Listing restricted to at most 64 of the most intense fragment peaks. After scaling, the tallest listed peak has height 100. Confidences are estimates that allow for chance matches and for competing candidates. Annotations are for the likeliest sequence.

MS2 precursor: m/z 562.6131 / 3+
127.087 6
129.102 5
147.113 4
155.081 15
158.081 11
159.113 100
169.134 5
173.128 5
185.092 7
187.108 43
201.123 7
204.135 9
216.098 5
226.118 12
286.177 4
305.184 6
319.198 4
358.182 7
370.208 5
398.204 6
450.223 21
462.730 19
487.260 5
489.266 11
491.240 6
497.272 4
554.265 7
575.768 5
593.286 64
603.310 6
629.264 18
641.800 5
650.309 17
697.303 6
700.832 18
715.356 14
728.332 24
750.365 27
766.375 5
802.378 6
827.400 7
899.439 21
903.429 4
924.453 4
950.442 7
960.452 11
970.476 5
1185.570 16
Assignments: y1-H2O at 129.102, y1 at 147.113, a2 at 159.113, int VT-CO at 173.128, int PS at 185.092, b2 at 187.108, int VT at 201.123, y2 at 204.135, int TN at 216.098, int PQ at 226.118, b3 at 286.177, y3 at 305.184, y5 at 489.266, y11 2+ at 593.286, y6 at 603.310, y12-NH3 2+ at 641.800, y12 2+ at 650.309, int PQGHYN at 697.303, y13 2+ at 700.832, y14 2+ at 750.365, y7 at 766.375, y8 at 903.429, y9 at 960.452, y11 at 1185.570
Proposed peptide: SVVTNPQGHYNPSTGK
Assignment confidence: 99%
PTMs: none
Chemical formula: C72H112N22O25
Monoisotopic mass: 1684.8169 Da
Precursor mass error: +0.3 ppm
Share of listed intensity explained: 63%
Bonds covered: 12 of 15
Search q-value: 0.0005
Peptide ends: one end was not made by the enzyme

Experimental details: The sample under study is from Mus musculus. Conditions of this sample: material: brain. Proteolysis was carried out with trypsin. Spectra were acquired on Q Exactive.